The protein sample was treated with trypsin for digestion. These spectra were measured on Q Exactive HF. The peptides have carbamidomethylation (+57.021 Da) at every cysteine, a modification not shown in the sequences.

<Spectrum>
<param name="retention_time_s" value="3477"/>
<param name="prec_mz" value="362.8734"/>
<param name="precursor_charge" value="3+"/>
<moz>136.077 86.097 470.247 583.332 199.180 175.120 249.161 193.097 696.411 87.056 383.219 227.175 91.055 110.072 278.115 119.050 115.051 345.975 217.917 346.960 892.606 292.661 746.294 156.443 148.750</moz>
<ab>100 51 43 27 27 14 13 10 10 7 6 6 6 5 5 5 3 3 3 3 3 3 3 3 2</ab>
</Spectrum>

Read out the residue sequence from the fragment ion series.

Precursor record: m/z 362.8734 | charge 3+ | neutral mass 1085.598 Da.

Here is the y series, read from the C-terminus and starting from water plus a proton (19.018):
y1 175.120: +156.102 = R
y3 383.219: +208.099 = a gap that fits A + H (order open)
y4 470.247: +87.028 = S
y5 583.332: +113.085 = L/I
y6 696.411: +113.079 = L/I
Subtracting the last y ion from MH+: 390.19 = a gap, left open

b series, N-terminal residue first, counted from a proton (1.007):
b ion 115.051: +114.044 = maybe N, or G + G
b ion 278.115: +163.064 = Y

From b 278.115, y 696.411 and the neutral mass: 113.09 = L/I

These steps get as far as [gap 114.044]YLLLS[gap 208.099]R, leaving the gaps open. I and L are not distinguished.

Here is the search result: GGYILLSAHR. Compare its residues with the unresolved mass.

114.044 Da is GG, whose residues add up to 114.043.
208.099 Da is AH, whose residues add up to 208.096.
Whole peptide: calculated 1085.598 Da, measured 1085.598.

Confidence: 99%
Annotation: {"imm(L/I)": 86.097, "a2+": 87.056, "imm(H)": 110.072, "b2+": 115.051, "imm(Y)": 136.077, "y1+": 175.120, "IL-CO internal": 199.180, "IL internal": 227.175, "b3+": 278.115, "y3+": 383.219, "y4+": 470.247, "y5+": 583.332, "y6+": 696.411}